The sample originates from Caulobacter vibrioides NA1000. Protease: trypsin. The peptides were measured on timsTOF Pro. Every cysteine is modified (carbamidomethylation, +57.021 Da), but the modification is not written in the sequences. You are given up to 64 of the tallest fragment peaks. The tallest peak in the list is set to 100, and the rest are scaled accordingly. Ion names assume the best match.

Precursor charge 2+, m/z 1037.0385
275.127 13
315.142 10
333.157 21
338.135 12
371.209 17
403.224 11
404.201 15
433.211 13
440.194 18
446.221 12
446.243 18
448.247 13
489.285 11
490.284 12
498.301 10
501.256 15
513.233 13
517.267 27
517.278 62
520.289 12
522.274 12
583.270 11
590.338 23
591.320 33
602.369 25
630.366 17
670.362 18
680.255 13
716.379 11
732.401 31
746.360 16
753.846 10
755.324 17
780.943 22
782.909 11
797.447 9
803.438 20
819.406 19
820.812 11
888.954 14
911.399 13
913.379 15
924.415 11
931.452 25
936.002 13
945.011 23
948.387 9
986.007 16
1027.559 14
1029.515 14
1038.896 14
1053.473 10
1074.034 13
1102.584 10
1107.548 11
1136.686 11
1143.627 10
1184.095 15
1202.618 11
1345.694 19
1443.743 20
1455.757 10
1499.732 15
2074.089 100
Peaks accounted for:
315.142 → b(3)-H2O
333.157 → b(3)
446.243 → b(4)
489.285 → a(5)
517.278 → b(5)
602.369 → a(6)
630.366 → b(6)
670.362 → b(7)-NH3
732.401 → y(8)
803.438 → y(9)
931.452 → b(9)
1027.559 → y(11)-H2O
Potential peptides:
  NAFLAIGDEPLEAAASLGASR	0.90
Molecular formula: C90H145N25O31; Monoisotopic mass: 2072.0538 Da; Error: +4.2 ppm; Cleavages seen: 7 of 20; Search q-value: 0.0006; Taxon: Caulobacter vibrioides; Measured neutral mass: 2072.062 Da; Residues whose order the peaks leave open: N1-F3, G7-E9, P10-E12, A14-R21